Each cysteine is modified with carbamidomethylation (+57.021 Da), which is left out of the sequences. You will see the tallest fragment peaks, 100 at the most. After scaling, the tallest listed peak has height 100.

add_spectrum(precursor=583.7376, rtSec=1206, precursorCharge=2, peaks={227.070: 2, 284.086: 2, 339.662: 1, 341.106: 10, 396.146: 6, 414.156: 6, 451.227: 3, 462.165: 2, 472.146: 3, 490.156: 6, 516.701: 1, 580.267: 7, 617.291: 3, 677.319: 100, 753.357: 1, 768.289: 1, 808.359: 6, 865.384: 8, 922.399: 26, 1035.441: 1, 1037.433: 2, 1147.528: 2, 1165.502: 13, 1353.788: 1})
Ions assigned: 451.23 -> y3 +FER | 580.27 -> y4 +E | 677.32 -> y5 +P | 808.36 -> y6 +M | 865.38 -> y7 +G | 922.40 -> y8 +G | 1037.43 -> y9 +D | 490.16 -> b5 | 284.09 -> b3-H2O | 341.11 -> b4-H2O | 472.15 -> b5-H2O | 462.17 -> a5
Proposed sequence: EDGGMPEFER (high)
Theoretical neutral mass: 1165.4710 Da; Bonds covered: 7 of 9; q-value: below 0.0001; Precursor neutral mass: 1165.461 Da

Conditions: The sample was prepared from Periconia digitata. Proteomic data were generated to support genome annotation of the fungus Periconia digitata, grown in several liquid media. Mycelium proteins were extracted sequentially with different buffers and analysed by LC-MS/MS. Conditions of this sample: strain: Y3 (CNCM I-4278); material: mycelium. Digested with trypsin. Analysis was carried out on timsTOF Pro.